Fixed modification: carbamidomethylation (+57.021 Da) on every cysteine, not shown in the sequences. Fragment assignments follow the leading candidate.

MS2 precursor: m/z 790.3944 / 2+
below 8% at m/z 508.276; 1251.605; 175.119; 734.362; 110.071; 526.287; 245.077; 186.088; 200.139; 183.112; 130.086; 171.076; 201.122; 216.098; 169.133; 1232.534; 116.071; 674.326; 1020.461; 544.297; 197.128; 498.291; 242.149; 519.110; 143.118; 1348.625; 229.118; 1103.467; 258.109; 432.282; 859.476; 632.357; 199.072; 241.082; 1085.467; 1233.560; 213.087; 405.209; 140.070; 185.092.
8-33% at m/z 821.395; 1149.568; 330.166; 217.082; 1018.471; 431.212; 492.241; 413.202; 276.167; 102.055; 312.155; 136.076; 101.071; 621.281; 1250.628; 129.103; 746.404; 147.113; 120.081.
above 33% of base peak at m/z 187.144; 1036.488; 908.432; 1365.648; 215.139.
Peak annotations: 175.119 y1, 276.167 y2, 405.209 y3, 492.241 y4, 621.281 y5, 734.362 y6, 821.395 y7, 908.432 y8, 1036.488 y9, 1149.568 y10, 1250.628 y11, 1365.648 y12, 215.139 b2, 330.166 b3, 431.212 b4, 544.297 b5, 1018.471 y9-H2O, 1348.625 y12-NH3, 674.326 y12-H2O^2, 197.128 b2-H2O, 312.155 b3-H2O, 413.202 b4-H2O, 526.287 b5-H2O, 187.144 a2, 183.112 internal SL-H2O, 199.072 internal DT-H2O, 201.122 internal SL, 216.098 internal QS, 217.082 internal DT, 229.118 internal ID, 242.149 internal LQ, 101.071 imm Q, 102.055 imm E
Possible identities:
  TIDTLQSSLESETR - high
PTMs: none
Chemical formula: C64H110N18O28
Theoretical neutral mass: 1578.7737 Da
Precursor error: +0.3 ppm
Bonds covered: 12 of 13
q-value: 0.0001
Protein: Myosin heavy chain 7 (myh7, F1QZW1)
Species: Danio rerio
Neutral mass: 1578.774 Da

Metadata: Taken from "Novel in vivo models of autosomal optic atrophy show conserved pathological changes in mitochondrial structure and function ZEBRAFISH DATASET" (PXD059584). Species: Danio rerio. The sample was digested using trypsin. Instrument for these spectra: Q Exactive. Charge deconvolution was applied to those fragments whose charge was readable.